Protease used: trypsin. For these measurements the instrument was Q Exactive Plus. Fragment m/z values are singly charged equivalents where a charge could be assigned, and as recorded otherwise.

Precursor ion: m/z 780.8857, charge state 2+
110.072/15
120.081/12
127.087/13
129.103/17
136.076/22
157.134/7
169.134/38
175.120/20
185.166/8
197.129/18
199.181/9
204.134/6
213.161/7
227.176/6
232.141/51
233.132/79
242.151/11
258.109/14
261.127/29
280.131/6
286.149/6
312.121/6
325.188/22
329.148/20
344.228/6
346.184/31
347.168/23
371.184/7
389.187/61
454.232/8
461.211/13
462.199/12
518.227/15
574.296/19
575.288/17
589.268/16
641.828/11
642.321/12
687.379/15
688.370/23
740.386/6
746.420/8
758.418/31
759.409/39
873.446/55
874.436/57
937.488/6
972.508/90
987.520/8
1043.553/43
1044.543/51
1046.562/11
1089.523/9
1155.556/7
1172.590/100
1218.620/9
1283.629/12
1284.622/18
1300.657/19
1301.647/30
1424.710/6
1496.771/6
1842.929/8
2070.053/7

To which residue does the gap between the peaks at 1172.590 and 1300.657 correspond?
Difference 128.067, in line with glutamine (Q) (residue mass 128.059).

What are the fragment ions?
[(175.120, "y1"), (197.129, "b2-CH4SO"), (199.181, "LL-CO internal"), (227.176, "LL internal"), (232.141, "y2"), (233.132, "a2"), (242.151, "LQ internal"), (258.109, "QE internal"), (261.127, "b2"), (325.188, "b3-CH4SO"), (329.148, "QEA internal"), (346.184, "y3"), (389.187, "b3"), (454.232, "b4-CH4SO"), (461.211, "y4"), (518.227, "b4"), (574.296, "y5"), (589.268, "b5"), (641.828, "y12-H2O++"), (642.321, "y12-NH3++"), (687.379, "y6"), (758.418, "y7"), (873.446, "y8"), (972.508, "y9"), (1043.553, "y10"), (1155.556, "y11-NH3"), (1172.590, "y11"), (1283.629, "y12-NH3"), (1284.622, "y12-NH3 iso1"), (1300.657, "y12")]

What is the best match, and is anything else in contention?
  M[Oxidation]LQEAVDALLDNGR (99%)

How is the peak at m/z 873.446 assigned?
The identity of the m/z 873.446 peak is y8: the last 8 residues (DALLDNGR), charge 1+.

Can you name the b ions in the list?
b2, b3, b4 and b5.

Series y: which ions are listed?
y1, y2, y3, y4, y5, y6, y7, y8, y9, y10, y11 and y12.

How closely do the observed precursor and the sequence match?
Using the theoretical m/z of 780.8880, one obtains an error of -2.9 ppm.